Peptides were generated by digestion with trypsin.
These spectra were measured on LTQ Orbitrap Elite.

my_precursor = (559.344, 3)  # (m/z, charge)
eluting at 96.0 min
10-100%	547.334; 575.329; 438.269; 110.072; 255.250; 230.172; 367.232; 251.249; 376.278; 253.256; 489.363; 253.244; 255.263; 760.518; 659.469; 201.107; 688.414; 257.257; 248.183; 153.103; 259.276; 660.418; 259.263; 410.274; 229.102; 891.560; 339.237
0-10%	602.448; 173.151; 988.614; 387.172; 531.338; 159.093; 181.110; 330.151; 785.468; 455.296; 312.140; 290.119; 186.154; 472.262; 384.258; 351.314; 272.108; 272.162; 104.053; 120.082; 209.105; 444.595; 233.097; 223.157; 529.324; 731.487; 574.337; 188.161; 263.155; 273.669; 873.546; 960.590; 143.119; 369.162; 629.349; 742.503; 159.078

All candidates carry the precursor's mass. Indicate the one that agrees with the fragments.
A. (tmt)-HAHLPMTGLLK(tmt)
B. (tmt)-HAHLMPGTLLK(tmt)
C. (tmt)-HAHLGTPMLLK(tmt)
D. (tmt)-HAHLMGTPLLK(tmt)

Which one? A, (tmt)-HAHLPMTGLLK(tmt). Per candidate, the matched b and y ions number 12 for A, 9 for B, 9 for C and 8 for D.

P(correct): 99%
Peak identities:
547.334 → a3
575.329 → b3
438.269 → b2
110.072 → H immonium
230.172 → cleaved tag
367.232 → b1
376.278 → y1
489.363 → y2
760.518 → y5
659.469 → y4
201.107 → internal PM-CO
688.414 → b4
660.418 → a4
410.274 → a2
229.102 → internal PM
891.560 → y6
339.237 → a1
602.448 → y3
988.614 → y7
387.172 → internal PMTG
181.110 → internal AH-CO
330.151 → internal PMT
785.468 → b5
312.140 → internal PMT-H2O
290.119 → internal MTG
272.108 → internal MTG-H2O
272.162 → internal TGL
104.053 → M immonium
209.105 → internal AH
233.097 → internal MT
873.546 → y6-H2O
742.503 → y5-H2O
159.078 → internal TG